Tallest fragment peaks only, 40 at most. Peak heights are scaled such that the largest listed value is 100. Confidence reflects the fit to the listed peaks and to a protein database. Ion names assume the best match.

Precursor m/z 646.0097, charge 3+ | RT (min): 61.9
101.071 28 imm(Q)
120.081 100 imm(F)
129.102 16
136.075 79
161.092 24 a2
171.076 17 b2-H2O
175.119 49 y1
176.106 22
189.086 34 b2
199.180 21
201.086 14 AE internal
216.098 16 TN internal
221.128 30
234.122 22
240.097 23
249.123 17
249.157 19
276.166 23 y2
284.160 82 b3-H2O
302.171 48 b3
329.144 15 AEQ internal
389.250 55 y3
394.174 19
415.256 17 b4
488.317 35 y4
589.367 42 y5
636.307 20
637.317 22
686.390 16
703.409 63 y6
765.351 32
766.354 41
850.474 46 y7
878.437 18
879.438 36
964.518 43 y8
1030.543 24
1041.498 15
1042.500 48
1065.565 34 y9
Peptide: TSLIAEQQTNFNTVLTR
Probability: 0.99
Also possible: none found
Modifications: none | Calculated mass: 1935.0062 Da | Intensity explained: 59% | Bonds covered: 12 of 16 | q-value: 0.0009
Looks chimeric with: FTYLEQAFDR/2 at m/z 645.31, with 249.123 b2, 636.307 y5, 765.351 y6, 878.437 y7, 1041.498 y8

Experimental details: The study covers Mus musculus and Rattus norvegicus. The sample: material: brain plasma membrane-enriched fraction; genotype: TRPC1 knockout; treatment: affinity purification with anti-TRPC1 antibodies (1A+1B); extract: solubilised in ComplexioLyte CL-91. The proteins were cleaved with trypsin.